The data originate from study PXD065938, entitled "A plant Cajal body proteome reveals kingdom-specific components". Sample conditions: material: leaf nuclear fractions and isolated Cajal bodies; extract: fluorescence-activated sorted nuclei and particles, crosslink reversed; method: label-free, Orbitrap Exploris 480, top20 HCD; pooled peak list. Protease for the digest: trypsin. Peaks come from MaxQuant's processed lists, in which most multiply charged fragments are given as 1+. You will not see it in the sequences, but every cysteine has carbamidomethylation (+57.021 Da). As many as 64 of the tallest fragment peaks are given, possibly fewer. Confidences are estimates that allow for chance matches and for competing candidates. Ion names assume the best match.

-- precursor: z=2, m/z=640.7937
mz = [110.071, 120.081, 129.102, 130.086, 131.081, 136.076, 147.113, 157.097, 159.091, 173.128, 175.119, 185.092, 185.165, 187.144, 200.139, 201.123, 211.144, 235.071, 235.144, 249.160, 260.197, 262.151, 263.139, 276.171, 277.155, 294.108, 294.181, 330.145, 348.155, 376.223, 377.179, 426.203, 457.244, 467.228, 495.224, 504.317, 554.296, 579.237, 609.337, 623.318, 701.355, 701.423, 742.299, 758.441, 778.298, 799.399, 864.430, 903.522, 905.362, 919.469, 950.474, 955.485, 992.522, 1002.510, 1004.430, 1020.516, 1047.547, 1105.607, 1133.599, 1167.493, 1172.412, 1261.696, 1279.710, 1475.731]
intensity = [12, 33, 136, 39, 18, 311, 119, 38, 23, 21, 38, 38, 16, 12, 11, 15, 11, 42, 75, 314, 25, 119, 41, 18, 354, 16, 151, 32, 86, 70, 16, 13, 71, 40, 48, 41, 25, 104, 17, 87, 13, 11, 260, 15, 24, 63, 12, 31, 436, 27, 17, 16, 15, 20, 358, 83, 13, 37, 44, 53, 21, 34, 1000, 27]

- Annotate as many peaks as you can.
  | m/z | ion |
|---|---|
| 136.076 | Imm-Y |
| 175.119 | y1 |
| 235.144 | internal YV-CO |
| 249.160 | a2 |
| 262.151 | y2 |
| 263.139 | internal YV |
| 277.155 | b2 |
| 376.223 | b3 |
| 377.179 | y3 |
| 426.203 | internal YVY |
| 579.237 | y5 |
| 742.299 | y6 |
| 905.362 | y7 |
| 1004.430 | y8 |
| 1167.493 | y9 |

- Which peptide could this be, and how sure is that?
  #1 LYVYYSDDSR - 0.99